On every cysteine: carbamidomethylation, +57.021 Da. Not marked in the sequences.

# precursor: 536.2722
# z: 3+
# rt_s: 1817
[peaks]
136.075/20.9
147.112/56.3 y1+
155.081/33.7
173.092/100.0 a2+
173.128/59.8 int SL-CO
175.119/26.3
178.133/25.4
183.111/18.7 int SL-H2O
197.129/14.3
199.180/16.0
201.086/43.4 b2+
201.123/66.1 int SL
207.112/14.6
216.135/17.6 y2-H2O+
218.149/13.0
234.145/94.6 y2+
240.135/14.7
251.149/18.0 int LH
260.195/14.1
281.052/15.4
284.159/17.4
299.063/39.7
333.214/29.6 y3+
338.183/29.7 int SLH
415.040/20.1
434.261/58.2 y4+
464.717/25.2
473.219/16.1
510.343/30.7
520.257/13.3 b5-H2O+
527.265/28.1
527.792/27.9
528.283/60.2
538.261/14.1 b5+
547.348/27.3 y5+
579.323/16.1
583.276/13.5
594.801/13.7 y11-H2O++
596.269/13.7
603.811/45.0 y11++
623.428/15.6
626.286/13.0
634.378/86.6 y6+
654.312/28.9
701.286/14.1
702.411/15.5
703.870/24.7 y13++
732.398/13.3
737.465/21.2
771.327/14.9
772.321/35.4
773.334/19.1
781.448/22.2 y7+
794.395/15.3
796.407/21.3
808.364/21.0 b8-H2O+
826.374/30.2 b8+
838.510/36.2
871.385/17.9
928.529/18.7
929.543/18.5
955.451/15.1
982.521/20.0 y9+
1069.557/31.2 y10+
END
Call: AESLHSNSFSLTVSK [99%]
PTMs: none
Matched intensity: 53%
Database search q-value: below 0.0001
Taxon: Saccharomyces cerevisiae
Observed mass: 1605.795 Da

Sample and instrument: Organism: Saccharomyces cerevisiae. The protease here was trypsin.